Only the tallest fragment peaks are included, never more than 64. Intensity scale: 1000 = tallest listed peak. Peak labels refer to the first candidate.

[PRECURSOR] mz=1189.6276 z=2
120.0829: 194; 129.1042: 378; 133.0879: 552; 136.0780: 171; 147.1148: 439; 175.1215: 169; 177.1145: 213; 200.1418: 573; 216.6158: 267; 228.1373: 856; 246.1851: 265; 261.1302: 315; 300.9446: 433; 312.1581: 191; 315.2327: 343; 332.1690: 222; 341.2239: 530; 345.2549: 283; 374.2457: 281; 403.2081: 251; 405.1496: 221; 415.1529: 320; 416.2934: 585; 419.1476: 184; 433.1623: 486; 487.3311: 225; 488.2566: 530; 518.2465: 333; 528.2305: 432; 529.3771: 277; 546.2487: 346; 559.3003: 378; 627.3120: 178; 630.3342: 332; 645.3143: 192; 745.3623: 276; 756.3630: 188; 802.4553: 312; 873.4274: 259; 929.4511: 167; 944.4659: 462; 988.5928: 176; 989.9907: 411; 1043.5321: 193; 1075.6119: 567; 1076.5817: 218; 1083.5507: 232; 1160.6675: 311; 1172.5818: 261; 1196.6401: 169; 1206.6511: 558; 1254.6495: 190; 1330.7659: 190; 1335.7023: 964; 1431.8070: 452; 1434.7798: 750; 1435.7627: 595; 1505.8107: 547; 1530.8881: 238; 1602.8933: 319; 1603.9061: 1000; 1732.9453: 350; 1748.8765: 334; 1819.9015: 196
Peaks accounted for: 147.11 is y1 +K, 246.19 is y2 +V, 345.25 is y3 +V, 416.29 is y4 +A, 529.38 is y5 +I, 988.59 is y9, 1075.61 is y10 +S, 1206.65 is y11 +M, 1335.70 is y12 +E, 1434.78 is y13 +V, 1505.81 is y14 +A, 1748.88 is y16 +DQ, 228.14 is b2 +NI, 341.22 is b3 +I, 488.26 is b4 +M[Oxidation], 559.30 is b5 +A, 630.33 is b6 +A, 745.36 is b7 +D, 873.43 is b8 +Q, 944.47 is b9 +A, 1043.53 is b10 +V, 1172.58 is b11 +E, 129.10 is y1-H2O, 200.14 is a2, 261.13 is IM[Oxidation] internal, 332.17 is IM[Oxidation]A internal, 403.21 is IM[Oxidation]AA internal, 405.15 is M[Oxidation]AAD internal
Potential peptides:
#1 NIIM[Oxidation]AADQAVEMSETTQIAVVK: 0.90
PTMs: oxidation on M4; Monoisotopic mass: 2377.1869 Da; Precursor mass error: +22.6 ppm; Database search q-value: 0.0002; Measured neutral mass: 2377.241 Da; Order not fixed by the main ion series: N1-I2, E14-Q17

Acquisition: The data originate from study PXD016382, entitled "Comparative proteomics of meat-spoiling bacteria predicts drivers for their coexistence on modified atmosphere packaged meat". Digestion was done with trypsin. MS2 spectra: HCD, acquired on Q Exactive HF-X.